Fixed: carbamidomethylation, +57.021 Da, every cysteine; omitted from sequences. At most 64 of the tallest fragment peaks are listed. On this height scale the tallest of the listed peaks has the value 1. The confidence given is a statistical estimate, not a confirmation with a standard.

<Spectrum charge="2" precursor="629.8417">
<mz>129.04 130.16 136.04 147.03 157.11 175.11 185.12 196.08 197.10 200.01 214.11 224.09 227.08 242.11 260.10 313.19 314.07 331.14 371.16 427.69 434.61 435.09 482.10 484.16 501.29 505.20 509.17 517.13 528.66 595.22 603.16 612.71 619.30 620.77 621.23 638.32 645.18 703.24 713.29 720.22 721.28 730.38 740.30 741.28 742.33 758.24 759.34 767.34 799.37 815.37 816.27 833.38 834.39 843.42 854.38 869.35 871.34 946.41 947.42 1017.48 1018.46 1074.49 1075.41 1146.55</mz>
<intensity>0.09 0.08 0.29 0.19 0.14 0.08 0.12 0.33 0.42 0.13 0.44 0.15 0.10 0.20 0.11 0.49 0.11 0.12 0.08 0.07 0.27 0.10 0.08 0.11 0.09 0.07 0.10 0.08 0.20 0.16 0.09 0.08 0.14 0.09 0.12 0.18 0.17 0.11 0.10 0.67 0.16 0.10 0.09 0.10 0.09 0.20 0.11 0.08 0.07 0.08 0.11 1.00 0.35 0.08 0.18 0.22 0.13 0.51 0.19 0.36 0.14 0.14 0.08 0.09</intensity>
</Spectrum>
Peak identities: y1+ +R 175.11, y4+ +NSE 505.20, y5+ +N 619.30, y6+ +T 720.22, y7+ +L 833.38, y8+ +I 946.41, y9+ +Q 1074.49, b2+ +IA 185.12, b3+ +Q 313.19, y6-NH3+ 703.24, y7-H2O+ 815.37, a2+ or y1-H2O+ 157.11, parent-H2O++ 620.77, y6+ isotope 721.28, y7+ isotope 834.39, y8+ isotope 947.42, y9+ isotope 1075.41
Leading candidate: IAQILTNNSER
Confidence: confident, 99%
Modifications: none; Precursor error: +0.9 ppm; Intensity explained: 39%; Bond coverage: 7 of 10; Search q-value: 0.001; Observed mass: 1257.669 Da

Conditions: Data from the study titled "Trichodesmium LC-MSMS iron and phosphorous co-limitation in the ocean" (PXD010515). Source organism: Trichodesmium erythraeum IMS101. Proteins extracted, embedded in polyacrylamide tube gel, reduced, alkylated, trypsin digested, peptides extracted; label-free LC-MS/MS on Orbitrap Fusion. Sample details: strain: IMS101. Digest: trypsin. Data acquired on Orbitrap Fusion. Fragments were measured at unit resolution, so match them within 0.5 m/z.